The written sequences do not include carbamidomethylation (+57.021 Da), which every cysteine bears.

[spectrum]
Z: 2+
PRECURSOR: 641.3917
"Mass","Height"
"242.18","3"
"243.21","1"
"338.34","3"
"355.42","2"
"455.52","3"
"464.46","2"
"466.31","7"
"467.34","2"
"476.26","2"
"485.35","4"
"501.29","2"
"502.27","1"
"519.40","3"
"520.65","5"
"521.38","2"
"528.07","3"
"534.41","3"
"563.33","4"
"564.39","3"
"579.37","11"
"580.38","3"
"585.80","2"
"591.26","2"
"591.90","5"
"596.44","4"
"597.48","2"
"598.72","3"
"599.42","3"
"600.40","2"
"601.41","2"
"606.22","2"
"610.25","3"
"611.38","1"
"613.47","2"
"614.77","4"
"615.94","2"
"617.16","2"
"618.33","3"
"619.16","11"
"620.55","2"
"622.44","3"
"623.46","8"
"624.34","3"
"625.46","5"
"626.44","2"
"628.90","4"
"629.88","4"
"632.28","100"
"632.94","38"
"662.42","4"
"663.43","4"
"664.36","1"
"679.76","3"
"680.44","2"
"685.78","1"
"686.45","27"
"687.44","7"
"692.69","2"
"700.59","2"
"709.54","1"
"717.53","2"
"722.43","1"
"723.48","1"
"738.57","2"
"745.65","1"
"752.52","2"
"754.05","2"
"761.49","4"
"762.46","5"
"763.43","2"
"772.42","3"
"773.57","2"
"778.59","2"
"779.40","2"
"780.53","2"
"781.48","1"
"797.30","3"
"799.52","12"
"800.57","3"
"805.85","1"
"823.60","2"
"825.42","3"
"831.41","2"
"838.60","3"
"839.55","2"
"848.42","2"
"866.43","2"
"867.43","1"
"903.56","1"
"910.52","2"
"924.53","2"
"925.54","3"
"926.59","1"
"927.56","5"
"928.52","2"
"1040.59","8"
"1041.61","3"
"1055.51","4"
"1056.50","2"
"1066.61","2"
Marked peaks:
632.28: prec-H2O(2+)
686.45: y6
799.52: y7
579.37: b5-NH3
1040.59: y9
687.44: y6 M+1
466.31: b4-NH3
927.56: y8
596.44: b5
242.18: b2
800.57: y7 M+1
580.38: b5-NH3 M+1
1041.61: y9 M+1
467.34: b4-NH3 M+1
597.48: b5 M+1
928.52: y8 M+1
Candidate peptides:
1. QIIQLPIDITK (firm, 99%)
Monoisotopic mass: 1280.7704 Da | Mass error: -1.2 ppm | Matched intensity: 44% | Bond coverage: 4 of 10 | Measured neutral mass: 1280.769 Da

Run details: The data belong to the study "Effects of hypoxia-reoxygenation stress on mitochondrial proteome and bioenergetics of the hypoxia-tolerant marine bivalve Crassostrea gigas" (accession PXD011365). Species of origin: Magallana gigas. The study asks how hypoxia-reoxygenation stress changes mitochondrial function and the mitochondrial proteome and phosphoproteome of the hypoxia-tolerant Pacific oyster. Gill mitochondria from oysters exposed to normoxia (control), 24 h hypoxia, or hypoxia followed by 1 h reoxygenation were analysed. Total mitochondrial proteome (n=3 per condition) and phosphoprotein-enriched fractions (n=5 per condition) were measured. The proteins underwent trypsin digestion. Fragments were measured at unit resolution, so match them within 0.5 m/z.